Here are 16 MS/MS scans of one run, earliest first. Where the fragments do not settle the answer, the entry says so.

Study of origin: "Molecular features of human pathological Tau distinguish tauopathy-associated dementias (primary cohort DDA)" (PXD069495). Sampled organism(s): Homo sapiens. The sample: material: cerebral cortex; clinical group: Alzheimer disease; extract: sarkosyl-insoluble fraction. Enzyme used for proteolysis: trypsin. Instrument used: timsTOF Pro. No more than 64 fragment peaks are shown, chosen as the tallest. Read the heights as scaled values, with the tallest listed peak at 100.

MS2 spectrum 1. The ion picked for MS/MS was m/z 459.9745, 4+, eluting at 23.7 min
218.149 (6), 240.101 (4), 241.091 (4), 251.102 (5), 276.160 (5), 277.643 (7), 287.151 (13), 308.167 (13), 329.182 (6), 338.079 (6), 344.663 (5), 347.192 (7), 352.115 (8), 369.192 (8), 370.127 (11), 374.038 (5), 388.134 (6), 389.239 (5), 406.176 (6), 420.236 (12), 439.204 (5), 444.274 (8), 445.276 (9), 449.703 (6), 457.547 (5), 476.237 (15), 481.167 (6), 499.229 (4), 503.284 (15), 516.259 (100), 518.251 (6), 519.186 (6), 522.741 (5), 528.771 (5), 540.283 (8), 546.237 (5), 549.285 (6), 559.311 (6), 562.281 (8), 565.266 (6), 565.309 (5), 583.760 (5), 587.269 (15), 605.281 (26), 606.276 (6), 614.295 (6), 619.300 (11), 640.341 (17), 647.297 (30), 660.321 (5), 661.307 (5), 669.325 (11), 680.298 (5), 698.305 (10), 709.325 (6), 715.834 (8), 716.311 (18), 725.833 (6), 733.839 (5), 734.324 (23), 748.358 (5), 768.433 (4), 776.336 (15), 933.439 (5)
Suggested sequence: EQLEE[Dehydrated]EEEAKHNLEK (0.25) / EQLEEE[Dehydrated]EEAKHNLEK (0.25) / EQLEEEE[Dehydrated]EAKHNLEK (0.15) / EQLEEEEE[Dehydrated]AKHNLEK (0.15) / something else (0.20)
These differ only in where the modification sits.
Assignments under the best match:
240.101: b2-H2O
276.160: y2
329.182: internal EAK
352.115: internal EE[Dehydrated]E-H2O
370.127: internal EE[Dehydrated]E
388.134: internal EEE
389.239: y3
420.236: y7²⁺
503.284: y4
540.283: y9-H2O²⁺
549.285: y9²⁺
605.281: y10-NH3²⁺
640.341: y5
660.321: y11-H2O²⁺
669.325: y11²⁺
716.311: b12-NH3²⁺
733.839: y12²⁺
768.433: y6

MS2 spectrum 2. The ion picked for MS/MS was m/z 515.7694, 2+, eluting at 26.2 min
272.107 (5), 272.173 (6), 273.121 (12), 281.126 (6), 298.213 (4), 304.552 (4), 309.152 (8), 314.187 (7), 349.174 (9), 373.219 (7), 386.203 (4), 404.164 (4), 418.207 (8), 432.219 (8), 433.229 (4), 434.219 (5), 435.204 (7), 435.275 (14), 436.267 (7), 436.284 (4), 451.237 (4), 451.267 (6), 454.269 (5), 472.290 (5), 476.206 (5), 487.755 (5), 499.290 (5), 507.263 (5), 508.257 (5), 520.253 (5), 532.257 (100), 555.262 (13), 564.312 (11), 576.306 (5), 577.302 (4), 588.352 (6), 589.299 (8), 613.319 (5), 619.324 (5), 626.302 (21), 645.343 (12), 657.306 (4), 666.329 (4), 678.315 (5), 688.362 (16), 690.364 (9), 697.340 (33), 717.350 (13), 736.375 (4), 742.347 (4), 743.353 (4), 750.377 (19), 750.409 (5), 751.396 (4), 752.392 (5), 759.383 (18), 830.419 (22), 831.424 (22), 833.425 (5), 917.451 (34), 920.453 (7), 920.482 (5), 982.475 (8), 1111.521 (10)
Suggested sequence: ISANLPC[Propionamide]NK (0.99)
Assignments:
273.121: internal SAN
386.203: b4
435.204: y3
499.290: b5
507.263: precursor-NH3²⁺
532.257: y4
645.343: y5
742.347: y6-NH3
759.383: y6
830.419: y7
831.424: y7 13C
917.451: y8

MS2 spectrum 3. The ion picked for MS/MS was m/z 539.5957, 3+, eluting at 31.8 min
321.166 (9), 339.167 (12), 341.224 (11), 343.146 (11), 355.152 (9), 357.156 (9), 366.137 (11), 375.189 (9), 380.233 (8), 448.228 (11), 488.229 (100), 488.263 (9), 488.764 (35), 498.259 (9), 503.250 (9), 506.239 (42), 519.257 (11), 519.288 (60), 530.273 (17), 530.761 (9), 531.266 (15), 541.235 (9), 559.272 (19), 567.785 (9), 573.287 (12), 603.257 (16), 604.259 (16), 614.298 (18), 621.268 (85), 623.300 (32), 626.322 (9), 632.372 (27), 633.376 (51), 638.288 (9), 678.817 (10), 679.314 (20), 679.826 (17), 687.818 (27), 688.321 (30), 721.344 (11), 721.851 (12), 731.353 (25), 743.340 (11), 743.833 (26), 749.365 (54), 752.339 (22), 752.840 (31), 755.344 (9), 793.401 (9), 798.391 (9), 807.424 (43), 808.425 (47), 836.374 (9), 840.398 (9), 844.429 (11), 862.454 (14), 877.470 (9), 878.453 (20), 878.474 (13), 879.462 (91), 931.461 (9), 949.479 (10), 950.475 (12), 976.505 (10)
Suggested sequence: no confident match

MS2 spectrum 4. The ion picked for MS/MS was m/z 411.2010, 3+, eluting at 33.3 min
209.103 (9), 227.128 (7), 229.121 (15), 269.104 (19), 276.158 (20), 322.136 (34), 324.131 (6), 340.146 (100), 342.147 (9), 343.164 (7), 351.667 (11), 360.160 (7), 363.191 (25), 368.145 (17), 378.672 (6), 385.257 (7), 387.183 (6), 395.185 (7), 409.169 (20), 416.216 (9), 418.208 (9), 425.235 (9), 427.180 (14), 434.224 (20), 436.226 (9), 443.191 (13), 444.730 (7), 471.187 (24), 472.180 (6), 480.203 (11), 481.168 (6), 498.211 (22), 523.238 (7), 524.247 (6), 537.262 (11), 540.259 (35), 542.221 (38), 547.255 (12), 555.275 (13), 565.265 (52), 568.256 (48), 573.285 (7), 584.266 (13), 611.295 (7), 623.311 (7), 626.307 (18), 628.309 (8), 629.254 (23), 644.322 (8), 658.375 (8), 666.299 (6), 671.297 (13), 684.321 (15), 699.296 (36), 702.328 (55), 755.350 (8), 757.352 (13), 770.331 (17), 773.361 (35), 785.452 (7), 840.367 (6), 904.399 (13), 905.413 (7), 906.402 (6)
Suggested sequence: VDLMAHMASKE (0.99)
Assignments:
209.103: y4-NH3²⁺
276.158: y2
340.146: internal MAH
351.667: y6²⁺
360.160: internal DLM
363.191: y3
378.672: y7-NH3²⁺
387.183: y7²⁺
416.216: y4-H2O
434.224: y4
471.187: internal MAHM
547.255: y5-H2O
565.265: y5
684.321: y6-H2O
702.328: y6
755.350: y7-H2O
773.361: y7
904.399: y8

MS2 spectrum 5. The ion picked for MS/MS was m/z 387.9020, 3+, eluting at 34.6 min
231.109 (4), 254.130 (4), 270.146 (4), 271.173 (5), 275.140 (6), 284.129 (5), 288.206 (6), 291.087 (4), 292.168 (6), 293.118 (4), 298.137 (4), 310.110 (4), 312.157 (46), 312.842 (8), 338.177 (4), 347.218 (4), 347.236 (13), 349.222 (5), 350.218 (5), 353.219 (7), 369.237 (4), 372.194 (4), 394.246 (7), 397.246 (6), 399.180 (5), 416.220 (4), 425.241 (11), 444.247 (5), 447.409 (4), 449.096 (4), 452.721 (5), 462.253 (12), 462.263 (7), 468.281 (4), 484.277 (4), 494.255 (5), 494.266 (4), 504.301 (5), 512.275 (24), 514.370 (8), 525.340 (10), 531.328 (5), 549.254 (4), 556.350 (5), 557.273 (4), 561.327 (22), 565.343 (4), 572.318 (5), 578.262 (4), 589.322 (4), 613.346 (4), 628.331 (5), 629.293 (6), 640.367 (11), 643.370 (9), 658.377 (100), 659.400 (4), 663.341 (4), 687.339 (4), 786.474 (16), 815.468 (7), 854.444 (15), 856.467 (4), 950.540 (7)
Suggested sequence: IVYKPVDLSK (0.99)
Assignments:
312.157: internal PVD
347.236: y3
425.241: internal PVDL
444.247: y4-H2O
462.253: y4
512.275: internal PVDLS
561.327: y5
640.367: y6-H2O
658.377: y6
786.474: y7
815.468: b7

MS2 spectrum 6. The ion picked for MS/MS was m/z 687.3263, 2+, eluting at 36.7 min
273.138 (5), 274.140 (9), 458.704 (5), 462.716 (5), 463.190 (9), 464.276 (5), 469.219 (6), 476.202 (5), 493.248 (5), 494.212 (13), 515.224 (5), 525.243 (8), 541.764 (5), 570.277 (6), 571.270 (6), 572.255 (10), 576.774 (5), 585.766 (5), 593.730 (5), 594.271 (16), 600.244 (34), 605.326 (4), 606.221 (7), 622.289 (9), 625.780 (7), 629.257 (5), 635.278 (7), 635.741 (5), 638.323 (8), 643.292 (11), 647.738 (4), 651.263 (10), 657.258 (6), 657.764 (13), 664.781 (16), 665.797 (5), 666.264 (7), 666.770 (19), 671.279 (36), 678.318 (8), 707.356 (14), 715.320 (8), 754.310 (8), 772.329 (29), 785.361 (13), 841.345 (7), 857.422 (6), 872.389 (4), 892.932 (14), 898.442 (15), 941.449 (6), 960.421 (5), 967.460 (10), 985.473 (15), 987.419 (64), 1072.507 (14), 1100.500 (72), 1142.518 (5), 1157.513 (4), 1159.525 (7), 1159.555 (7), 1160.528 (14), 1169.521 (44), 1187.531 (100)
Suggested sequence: SDPYHATSGALSPA (0.99)
Assignments:
274.140: y3
463.190: b4
469.219: internal PYHA
494.212: b10²⁺
594.271: b12²⁺
600.244: b5
671.279: b6
678.318: precursor-H2O²⁺
754.310: b7-H2O
772.329: b7
841.345: b8-H2O
987.419: b10
1072.507: a11
1100.500: b11
1169.521: b12-H2O
1187.531: b12

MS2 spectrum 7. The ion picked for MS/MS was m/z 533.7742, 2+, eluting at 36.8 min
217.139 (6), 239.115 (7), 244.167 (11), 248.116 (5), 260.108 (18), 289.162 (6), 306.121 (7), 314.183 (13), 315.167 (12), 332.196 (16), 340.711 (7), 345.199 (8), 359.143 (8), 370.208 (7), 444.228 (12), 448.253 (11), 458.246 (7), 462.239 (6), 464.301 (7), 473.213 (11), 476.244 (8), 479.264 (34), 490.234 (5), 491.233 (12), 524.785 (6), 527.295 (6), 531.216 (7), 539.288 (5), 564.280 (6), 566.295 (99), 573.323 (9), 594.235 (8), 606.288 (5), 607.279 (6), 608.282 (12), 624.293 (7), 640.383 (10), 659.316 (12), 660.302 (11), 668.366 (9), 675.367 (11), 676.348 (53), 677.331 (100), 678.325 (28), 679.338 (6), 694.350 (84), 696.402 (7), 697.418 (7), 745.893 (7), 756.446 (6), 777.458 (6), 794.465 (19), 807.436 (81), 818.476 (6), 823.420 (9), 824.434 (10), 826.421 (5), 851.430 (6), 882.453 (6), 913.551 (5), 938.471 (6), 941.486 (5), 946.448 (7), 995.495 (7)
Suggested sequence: AGMLQSFQGK (0.99)
Assignments:
260.108: b3
314.183: y3-H2O
315.167: y3-NH3
332.196: y3
462.239: y4-NH3
479.264: y4
566.295: y5
676.348: y6-H2O
677.331: y6-NH3
694.350: y6
807.436: y7
938.471: y8
995.495: y9

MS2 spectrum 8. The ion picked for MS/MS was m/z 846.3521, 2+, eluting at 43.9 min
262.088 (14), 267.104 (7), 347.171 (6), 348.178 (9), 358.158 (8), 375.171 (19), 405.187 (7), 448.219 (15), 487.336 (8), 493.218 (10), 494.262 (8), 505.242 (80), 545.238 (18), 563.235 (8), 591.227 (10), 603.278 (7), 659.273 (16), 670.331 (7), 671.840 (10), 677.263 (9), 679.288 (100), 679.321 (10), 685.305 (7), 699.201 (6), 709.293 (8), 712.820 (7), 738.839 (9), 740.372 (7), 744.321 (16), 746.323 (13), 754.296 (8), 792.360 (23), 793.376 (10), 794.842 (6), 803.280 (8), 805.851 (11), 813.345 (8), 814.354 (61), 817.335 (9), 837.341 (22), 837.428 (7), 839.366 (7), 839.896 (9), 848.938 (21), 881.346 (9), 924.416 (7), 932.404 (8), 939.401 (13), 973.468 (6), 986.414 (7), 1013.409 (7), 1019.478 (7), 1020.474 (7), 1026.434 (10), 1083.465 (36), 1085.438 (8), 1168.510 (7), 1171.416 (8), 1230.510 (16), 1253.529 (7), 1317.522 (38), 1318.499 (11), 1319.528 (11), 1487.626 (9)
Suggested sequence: GM[Oxidation]GLSM[Dioxidation]GSMIC[Propionamide]GWDK (0.60) / GM[Oxidation]GLSMGSM[Dioxidation]IC[Propionamide]GWDK (0.25) / something else (0.15)
These differ only in where the modification sits.
Assignments under the best match:
262.088: b3
375.171: b4
448.219: y3
505.242: y4
659.273: y11²⁺
679.288: y5
744.321: y13²⁺
792.360: y6
814.354: precursor-CH4SO²⁺
837.341: precursor-H2O²⁺
1013.409: b10
1230.510: y10
1317.522: y11
1487.626: y13

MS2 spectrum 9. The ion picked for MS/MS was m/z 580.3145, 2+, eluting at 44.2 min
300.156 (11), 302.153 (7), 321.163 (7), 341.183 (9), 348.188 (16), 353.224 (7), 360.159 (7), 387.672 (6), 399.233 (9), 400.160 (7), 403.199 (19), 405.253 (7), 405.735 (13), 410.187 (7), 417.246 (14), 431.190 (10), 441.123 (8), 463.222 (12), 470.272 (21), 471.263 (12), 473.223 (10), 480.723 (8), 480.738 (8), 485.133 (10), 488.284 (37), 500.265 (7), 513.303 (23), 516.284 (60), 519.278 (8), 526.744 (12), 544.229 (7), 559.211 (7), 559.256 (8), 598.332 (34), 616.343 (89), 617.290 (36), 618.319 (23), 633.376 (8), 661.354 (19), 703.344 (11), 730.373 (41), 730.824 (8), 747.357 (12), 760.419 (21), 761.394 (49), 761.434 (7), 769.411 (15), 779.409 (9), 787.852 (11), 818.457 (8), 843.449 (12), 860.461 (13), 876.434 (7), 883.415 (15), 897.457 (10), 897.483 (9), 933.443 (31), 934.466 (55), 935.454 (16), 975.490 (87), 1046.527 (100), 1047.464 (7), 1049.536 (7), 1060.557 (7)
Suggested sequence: none found

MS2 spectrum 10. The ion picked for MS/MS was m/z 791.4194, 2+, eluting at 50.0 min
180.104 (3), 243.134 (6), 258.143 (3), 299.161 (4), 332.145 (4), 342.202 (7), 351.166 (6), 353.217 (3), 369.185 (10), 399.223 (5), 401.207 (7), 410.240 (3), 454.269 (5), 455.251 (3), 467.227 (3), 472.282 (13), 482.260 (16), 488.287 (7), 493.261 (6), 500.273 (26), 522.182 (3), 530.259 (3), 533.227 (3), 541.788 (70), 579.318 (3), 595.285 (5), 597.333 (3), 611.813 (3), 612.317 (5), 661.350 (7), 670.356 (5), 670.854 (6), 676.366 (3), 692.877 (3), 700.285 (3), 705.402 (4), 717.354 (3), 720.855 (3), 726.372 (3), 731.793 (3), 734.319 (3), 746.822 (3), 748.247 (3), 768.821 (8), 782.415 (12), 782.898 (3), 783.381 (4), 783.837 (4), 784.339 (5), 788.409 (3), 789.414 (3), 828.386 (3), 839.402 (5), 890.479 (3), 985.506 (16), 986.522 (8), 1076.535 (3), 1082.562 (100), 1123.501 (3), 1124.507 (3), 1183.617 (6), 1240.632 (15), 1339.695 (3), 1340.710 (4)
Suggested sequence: IEVGTPPTGNQPFPK (0.90)
Assignments:
243.134: b2
258.143: internal VGT
342.202: b3
399.223: b4
467.227: internal PPTGN
482.260: b5-H2O
488.287: y4
493.261: y9²⁺
500.273: b5
541.788: y10²⁺
579.318: b6-H2O
595.285: internal PPTGNQ
597.333: b6
611.813: y12-H2O²⁺
612.317: y12-NH3²⁺
661.350: y13-H2O²⁺
670.356: y13²⁺
670.854: y13²⁺ 13C
676.366: b7-H2O
726.372: y14-NH3²⁺
782.415: precursor-H2O²⁺
782.898: precursor-NH3²⁺
985.506: y9
1076.535: b11-H2O
1082.562: y10
1183.617: y11
1240.632: y12
1339.695: y13

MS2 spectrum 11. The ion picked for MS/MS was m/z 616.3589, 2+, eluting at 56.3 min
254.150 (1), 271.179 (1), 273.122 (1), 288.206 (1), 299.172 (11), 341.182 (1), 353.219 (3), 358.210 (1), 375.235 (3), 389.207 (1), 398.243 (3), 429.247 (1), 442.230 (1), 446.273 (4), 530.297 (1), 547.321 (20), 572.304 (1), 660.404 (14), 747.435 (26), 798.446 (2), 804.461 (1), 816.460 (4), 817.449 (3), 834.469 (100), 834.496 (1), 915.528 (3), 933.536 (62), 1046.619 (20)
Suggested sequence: GQIVSSITASLR (0.99)
Assignments:
271.179: a3
288.206: y2
299.172: b3
358.210: y3-NH3
375.235: y3
398.243: b4
429.247: y4-NH3
446.273: y4
530.297: y5-NH3
547.321: y5
572.304: b6
660.404: y6
747.435: y7
816.460: y8-H2O
817.449: y8-NH3
834.469: y8
915.528: y9-H2O
933.536: y9
1046.619: y10

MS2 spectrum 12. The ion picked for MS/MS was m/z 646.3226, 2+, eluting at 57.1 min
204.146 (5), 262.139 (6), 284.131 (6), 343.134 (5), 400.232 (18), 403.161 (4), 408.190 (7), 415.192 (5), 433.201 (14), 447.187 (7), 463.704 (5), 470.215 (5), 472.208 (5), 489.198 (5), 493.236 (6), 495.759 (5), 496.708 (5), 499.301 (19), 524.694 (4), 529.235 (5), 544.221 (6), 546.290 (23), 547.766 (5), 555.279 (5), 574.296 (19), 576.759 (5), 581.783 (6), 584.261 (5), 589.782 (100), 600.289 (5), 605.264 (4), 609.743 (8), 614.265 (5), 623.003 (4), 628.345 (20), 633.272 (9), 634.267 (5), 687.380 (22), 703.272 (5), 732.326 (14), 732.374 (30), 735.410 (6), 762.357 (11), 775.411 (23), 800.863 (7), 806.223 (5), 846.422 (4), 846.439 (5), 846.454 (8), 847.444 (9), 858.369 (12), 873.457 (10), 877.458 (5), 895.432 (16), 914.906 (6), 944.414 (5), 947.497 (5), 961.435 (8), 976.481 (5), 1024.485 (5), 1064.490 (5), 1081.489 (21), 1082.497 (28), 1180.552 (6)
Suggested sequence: LPGEYWLGNDK (0.99)
Assignments:
262.139: y2
415.192: y4-H2O
433.201: y4
447.187: internal PGEY
546.290: y5
589.782: y10²⁺
633.272: internal PGEYW
732.374: y6
895.432: y7
1024.485: y8
1064.490: y9-NH3
1081.489: y9
1082.497: y9 13C

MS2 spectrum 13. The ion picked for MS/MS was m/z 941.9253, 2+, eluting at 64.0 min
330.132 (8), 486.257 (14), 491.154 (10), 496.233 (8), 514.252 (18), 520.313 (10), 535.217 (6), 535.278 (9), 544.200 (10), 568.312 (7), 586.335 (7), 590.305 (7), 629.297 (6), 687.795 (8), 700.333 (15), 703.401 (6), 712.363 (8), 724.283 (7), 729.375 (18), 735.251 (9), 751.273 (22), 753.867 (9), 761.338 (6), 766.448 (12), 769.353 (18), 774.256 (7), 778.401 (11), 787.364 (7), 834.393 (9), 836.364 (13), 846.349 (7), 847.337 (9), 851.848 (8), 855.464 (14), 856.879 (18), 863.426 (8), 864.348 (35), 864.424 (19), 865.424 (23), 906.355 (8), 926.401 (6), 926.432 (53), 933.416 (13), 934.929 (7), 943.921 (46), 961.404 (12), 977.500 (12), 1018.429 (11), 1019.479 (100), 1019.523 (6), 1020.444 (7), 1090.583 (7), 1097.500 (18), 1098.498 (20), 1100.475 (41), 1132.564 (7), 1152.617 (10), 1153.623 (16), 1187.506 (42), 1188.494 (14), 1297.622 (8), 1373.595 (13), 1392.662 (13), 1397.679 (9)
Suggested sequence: SC[Propionamide]DNPYIPN[Deamidated]GDYSPLR (0.45) / something else (0.55)
Assignments:
491.154: b4
751.273: b6
753.867: y13²⁺
836.364: a7
846.349: b7-H2O
847.337: b7-NH3
864.348: b7
933.416: precursor-NH3²⁺
961.404: b8
1019.479: y9
1132.564: y10
1392.662: y12

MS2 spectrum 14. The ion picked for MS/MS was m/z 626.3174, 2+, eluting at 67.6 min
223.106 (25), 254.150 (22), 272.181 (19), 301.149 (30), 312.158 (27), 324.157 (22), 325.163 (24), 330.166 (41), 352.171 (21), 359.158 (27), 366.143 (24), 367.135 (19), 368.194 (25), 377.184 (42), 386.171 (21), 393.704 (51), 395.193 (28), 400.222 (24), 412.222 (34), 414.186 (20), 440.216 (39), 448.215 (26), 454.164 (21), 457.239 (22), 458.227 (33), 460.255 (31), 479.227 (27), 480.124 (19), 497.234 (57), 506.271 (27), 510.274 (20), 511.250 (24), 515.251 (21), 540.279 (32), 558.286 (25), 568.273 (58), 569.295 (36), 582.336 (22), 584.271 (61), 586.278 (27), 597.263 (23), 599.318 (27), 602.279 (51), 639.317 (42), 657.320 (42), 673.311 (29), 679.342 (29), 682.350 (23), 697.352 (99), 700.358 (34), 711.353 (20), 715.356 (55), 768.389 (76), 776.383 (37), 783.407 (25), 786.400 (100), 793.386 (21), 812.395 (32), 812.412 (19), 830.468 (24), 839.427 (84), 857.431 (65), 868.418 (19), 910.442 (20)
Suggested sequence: TVEGAGSIAAATGF (0.99)
Assignments:
223.106: y2
301.149: internal AATG
312.158: b3-H2O
324.157: y3
330.166: b3
377.184: y4-H2O
395.193: y4
440.216: b5-H2O
448.215: y5-H2O
458.227: b5
497.234: b6-H2O
515.251: b6
584.271: b7-H2O
602.279: b7
697.352: b8-H2O
715.356: b8
768.389: b9-H2O
776.383: y9-H2O
786.400: b9
839.427: b10-H2O
857.431: b10

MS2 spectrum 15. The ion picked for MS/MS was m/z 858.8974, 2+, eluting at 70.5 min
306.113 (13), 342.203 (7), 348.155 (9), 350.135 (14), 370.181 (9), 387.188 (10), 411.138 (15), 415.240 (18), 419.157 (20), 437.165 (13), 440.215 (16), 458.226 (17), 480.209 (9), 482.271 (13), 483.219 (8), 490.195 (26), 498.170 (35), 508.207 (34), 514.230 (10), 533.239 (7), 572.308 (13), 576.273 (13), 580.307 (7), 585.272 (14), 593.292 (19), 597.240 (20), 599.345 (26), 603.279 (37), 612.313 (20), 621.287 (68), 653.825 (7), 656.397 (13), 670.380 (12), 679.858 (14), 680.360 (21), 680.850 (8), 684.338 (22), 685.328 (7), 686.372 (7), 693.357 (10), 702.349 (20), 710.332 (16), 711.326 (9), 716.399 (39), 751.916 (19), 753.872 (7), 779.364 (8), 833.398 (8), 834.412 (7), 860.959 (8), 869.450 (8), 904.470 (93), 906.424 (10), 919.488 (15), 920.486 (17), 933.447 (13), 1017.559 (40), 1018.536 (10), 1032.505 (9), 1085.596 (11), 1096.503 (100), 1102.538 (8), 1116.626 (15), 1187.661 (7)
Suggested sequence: SAYDALPSTTIVSM[Oxidation]AC[Propionamide] (0.99)
Assignments:
306.113: internal SM[Oxidation]A
350.135: internal AYD
387.188: internal PSTT
411.138: y3
419.157: b4-H2O
437.165: b4
480.209: a5
490.195: b5-H2O
498.170: y4
508.207: b5
533.239: y5-CH4SO
593.292: a6
597.240: y5
599.345: internal PSTTIV
603.279: b6-H2O
621.287: b6
710.332: y6
906.424: b9
1032.505: y10-CH4SO
1096.503: y10
1102.538: b11-H2O

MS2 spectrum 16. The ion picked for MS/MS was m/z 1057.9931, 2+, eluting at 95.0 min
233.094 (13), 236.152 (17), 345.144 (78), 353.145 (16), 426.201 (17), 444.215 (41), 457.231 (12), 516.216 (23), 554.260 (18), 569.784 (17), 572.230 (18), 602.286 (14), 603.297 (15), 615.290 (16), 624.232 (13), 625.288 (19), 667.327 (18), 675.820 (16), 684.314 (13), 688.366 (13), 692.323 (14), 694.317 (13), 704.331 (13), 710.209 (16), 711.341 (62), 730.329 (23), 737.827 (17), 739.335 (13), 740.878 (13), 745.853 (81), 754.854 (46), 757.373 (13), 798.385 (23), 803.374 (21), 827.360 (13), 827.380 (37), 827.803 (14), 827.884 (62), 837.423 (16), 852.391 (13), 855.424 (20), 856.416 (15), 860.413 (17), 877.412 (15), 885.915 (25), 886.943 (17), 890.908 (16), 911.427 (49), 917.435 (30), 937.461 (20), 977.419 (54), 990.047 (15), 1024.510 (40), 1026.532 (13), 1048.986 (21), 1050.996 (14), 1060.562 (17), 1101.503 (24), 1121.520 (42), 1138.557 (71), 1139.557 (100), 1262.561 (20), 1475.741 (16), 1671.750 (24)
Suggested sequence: IPDPSTWNLNPDASYVYY (0.90)
Assignments:
345.144: y2
426.201: y3-H2O
444.215: y3
694.317: y5
911.427: b8
977.419: y8
1024.510: b9
1048.986: precursor-H2O²⁺
1121.520: b10-NH3
1138.557: b10
1671.750: b15